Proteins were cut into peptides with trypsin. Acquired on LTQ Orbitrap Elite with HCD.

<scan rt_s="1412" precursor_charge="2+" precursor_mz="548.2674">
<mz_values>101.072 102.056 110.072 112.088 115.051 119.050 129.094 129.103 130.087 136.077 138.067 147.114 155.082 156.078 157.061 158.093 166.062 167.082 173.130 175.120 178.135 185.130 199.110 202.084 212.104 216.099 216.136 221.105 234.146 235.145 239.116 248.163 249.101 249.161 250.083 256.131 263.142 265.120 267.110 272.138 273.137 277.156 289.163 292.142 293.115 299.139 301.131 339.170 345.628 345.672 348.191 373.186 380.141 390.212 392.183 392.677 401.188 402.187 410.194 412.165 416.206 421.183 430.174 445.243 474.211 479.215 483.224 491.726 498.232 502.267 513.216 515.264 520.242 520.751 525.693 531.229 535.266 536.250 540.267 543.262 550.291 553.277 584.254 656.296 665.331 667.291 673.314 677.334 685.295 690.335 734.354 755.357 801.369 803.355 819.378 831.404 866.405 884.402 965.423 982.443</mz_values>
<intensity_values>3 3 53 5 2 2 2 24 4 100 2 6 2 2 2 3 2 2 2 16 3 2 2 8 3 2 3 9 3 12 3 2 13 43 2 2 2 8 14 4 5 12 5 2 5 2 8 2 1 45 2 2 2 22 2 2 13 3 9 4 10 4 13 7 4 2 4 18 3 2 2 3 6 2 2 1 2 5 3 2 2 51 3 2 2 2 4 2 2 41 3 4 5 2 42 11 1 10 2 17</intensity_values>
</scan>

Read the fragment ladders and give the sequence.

The neutral mass is 1094.520 Da for the 2+ precursor at m/z 548.2674.

Stepping through the y ions from the C-terminus, beginning from water plus a proton (19.018):
y1 175.120: +156.102 = R
y2 289.163: +114.043 = N
y3 390.212: +101.049 = T
y4 553.277: +163.065 = Y
y5 690.335: +137.058 = H
y6 819.378: +129.043 = E
y7 982.443: +163.065 = Y
Between the last y ion and the whole peptide (MH+): 113.08 = L/I

b ladder as read from the N-terminus, with a proton (1.007) as the base:
b2 277.156: +276.149 = a gap consistent with L/I + Y
b4 543.262: +266.106 = a gap consistent with E + H

Matched to IYEHYTNR, 1094.515 Da calc. The mass differences alone cannot distinguish L from I.

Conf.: 0.99
Fragment matches:
175.120,y1+ +R
289.163,y2+ +N
390.212,y3+ +T
553.277,y4+ +Y
690.335,y5+ +H
345.672,y5++
819.378,y6+ +E
410.194,y6++
982.443,y7+ +Y
491.726,y7++
277.156,b2+ +IY
543.262,b4+ +EH
158.093,y1-NH3+
272.138,y2-NH3+
373.186,y3-NH3+
535.266,y4-H2O+
536.250,y4-NH3+
673.314,y5-NH3+
801.369,y6-H2O+
401.188,y6-H2O++
965.423,y7-NH3+
249.161,a2+
515.264,a4+
216.099,int(TN)
239.116,int(EH-CO)
249.101,int(EH-H2O)
265.120,int(YT)
267.110,int(EH)
273.137,int(HY-CO)
293.115,int(YE)
301.131,int(HY)
412.165,int(YEH-H2O)
430.174,int(YEH)
102.056,immonium E
110.072,immonium H
112.088,immonium R-NH3
136.077,immonium Y